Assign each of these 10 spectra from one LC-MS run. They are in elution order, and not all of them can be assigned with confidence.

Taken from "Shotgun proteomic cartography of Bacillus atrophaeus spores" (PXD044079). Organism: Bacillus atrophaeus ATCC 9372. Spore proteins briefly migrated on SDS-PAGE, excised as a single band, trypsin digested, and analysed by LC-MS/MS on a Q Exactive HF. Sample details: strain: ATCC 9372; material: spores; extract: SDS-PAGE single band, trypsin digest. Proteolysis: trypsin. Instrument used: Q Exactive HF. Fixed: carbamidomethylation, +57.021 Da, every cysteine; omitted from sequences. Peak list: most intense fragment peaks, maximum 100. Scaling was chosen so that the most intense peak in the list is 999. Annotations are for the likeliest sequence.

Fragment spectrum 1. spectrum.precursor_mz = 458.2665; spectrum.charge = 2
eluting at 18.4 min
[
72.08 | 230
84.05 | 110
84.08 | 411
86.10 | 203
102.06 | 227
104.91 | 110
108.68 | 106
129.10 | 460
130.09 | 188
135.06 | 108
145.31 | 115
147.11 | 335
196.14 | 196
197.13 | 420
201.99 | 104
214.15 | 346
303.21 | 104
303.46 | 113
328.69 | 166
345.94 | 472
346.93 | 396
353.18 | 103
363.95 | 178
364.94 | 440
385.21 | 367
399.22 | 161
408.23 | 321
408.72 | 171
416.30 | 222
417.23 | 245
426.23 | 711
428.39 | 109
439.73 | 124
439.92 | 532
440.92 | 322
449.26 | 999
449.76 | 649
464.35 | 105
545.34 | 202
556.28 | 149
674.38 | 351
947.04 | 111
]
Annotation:
imm E-H2O: 84.05
imm K-NH3: 84.08
imm L/I: 86.10
imm E: 102.06
y1-H2O: 129.10
y1-NH3: 130.09
y1: 147.11
a2: 214.15
y2: 303.21
y5-H2O++: 328.69
b3-H2O: 353.18
b6++: 385.21
y3: 416.30
p-H2O++: 449.26
p-NH3++: 449.76
y4: 545.34
y5: 674.38
Possible identities:
1) QIEEIRK (strong, 90%)
Formula: C39H70N12O13; Calculated mass: 914.5185 Da

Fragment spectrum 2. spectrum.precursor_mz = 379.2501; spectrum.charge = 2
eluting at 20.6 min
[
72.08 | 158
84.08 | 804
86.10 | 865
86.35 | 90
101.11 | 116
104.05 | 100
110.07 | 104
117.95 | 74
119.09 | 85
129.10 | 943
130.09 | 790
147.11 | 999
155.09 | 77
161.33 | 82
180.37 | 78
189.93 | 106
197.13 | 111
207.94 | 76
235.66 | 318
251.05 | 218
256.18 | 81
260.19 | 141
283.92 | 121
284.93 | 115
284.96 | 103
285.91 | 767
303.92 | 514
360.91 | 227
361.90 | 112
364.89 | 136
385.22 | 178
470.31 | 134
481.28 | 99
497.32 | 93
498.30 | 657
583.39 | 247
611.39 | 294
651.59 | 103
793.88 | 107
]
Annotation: no assignments
Possible identities: not identified

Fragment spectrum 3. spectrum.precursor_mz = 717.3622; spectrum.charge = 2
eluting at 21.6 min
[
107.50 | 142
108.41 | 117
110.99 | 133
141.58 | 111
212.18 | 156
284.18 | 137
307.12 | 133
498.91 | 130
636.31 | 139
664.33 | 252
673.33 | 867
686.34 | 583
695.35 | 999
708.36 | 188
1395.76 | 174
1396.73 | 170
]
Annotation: no assignments
Possible identities: unassigned

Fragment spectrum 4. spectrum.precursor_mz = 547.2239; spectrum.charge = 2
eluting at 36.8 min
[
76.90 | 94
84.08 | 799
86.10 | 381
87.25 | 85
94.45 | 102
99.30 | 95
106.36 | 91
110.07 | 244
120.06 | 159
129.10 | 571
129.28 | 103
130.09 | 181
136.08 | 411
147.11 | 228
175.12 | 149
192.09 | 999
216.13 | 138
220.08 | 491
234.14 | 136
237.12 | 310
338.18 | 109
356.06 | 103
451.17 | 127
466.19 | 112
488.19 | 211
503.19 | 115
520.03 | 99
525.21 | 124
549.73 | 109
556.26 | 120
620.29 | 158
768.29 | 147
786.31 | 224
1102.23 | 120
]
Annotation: no assignments
Possible identities: no peptide assigned

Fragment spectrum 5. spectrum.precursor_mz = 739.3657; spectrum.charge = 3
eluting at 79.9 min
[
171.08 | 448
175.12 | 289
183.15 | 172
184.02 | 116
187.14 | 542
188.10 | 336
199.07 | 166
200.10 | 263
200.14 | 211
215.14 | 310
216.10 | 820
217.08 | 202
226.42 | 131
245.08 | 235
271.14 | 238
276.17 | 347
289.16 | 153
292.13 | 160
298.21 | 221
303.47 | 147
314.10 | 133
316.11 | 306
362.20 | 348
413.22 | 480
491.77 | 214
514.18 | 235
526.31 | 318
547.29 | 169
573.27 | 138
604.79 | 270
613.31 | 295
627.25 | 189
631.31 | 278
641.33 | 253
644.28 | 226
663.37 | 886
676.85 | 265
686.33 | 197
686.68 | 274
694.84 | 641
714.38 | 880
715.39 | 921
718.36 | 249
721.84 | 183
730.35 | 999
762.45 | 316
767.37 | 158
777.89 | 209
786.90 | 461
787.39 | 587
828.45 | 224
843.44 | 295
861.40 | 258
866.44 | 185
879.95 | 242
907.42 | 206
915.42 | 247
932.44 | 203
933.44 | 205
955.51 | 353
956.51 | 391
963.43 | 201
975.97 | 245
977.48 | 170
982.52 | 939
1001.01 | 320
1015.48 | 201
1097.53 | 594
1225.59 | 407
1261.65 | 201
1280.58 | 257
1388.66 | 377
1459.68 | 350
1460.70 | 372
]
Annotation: no assignments
Possible identities: not identified

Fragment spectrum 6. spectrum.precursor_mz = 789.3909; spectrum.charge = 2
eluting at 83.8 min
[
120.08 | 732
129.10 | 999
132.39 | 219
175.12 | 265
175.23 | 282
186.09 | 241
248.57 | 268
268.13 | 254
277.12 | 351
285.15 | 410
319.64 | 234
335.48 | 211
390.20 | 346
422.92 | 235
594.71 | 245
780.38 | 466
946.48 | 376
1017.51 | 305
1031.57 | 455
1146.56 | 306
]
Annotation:
imm F: 120.08
y1-H2O: 129.10
b2: 186.09
b3-NH3: 268.13
int(FE): 277.12
b3: 285.15
y3: 390.20
p-H2O++: 780.38
y8: 946.48
y9: 1017.51
y10: 1146.56
Possible identities:
1) QGVFEAENLSINEK (strong, 90%)
Formula: C68H108N18O25; Calculated mass: 1576.7733 Da

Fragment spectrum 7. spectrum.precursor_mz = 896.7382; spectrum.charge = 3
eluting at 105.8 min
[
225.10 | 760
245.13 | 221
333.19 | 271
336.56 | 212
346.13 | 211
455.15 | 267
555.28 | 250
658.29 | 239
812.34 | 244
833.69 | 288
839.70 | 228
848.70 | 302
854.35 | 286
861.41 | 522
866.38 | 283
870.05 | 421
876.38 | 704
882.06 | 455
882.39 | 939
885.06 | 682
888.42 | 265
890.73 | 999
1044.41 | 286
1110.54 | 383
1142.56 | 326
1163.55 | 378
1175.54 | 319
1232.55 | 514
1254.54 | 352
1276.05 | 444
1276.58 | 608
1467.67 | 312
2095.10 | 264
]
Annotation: no assignments
Possible identities: no peptide assigned

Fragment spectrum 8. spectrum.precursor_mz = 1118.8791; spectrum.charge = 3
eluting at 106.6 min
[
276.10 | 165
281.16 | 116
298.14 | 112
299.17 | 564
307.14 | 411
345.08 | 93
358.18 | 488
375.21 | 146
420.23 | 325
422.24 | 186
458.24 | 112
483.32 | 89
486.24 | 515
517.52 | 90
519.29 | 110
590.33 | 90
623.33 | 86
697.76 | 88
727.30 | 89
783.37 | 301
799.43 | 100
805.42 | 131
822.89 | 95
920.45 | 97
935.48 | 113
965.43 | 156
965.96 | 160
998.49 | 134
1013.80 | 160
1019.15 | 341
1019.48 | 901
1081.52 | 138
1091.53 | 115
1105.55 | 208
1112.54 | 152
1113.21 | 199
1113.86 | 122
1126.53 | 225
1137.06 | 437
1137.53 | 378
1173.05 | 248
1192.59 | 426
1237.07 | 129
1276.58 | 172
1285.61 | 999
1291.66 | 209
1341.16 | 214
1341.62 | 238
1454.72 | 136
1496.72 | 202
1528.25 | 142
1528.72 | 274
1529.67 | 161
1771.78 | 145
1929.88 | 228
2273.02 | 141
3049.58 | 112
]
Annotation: no assignments
Possible identities: no reliable match

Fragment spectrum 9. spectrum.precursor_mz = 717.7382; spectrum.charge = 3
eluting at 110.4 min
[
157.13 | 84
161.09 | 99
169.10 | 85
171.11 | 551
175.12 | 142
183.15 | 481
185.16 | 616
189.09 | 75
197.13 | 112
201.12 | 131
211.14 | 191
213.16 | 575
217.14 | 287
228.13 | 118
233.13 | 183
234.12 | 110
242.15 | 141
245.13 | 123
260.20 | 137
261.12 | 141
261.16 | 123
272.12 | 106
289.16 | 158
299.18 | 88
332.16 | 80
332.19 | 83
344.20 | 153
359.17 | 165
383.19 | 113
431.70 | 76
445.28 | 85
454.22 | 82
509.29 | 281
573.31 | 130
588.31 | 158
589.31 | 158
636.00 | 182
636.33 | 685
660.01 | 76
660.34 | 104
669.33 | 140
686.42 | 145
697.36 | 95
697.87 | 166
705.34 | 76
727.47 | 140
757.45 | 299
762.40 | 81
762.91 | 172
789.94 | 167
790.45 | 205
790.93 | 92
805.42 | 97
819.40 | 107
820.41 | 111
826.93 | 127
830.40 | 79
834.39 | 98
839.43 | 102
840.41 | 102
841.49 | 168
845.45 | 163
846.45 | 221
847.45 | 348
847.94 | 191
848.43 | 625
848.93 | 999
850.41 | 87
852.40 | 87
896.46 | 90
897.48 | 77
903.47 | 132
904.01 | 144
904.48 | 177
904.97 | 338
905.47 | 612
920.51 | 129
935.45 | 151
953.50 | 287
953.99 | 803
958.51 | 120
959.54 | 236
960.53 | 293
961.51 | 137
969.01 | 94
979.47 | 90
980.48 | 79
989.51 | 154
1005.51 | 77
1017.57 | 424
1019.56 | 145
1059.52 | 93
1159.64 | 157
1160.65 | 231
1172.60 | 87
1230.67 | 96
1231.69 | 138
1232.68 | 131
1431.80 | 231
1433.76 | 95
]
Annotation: no assignments
Possible identities: none found

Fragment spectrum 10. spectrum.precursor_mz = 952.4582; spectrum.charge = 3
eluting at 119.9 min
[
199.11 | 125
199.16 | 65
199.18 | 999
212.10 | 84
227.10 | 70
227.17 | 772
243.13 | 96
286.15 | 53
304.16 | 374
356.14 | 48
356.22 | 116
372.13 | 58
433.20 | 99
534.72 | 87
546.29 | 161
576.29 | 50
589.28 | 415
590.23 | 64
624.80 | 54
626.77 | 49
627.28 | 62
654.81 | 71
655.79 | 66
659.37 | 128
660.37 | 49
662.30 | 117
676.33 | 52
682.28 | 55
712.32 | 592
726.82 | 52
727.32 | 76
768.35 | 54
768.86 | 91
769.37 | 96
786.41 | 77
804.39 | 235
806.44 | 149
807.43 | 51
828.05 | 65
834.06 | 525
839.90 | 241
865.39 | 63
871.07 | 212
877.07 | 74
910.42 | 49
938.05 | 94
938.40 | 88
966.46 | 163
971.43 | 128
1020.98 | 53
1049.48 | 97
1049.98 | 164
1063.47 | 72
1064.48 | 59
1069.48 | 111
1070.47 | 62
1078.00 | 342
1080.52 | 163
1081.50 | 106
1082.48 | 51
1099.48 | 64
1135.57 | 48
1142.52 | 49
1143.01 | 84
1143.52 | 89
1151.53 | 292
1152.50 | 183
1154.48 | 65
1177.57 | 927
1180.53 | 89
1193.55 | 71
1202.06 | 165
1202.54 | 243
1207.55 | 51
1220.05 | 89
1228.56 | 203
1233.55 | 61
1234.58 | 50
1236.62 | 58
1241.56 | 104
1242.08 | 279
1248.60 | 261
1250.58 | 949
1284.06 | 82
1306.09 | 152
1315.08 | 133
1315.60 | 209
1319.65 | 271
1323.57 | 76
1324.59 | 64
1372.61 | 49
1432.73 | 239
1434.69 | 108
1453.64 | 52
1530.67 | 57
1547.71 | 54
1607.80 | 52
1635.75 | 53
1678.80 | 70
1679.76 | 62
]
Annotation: no assignments
Possible identities: unknown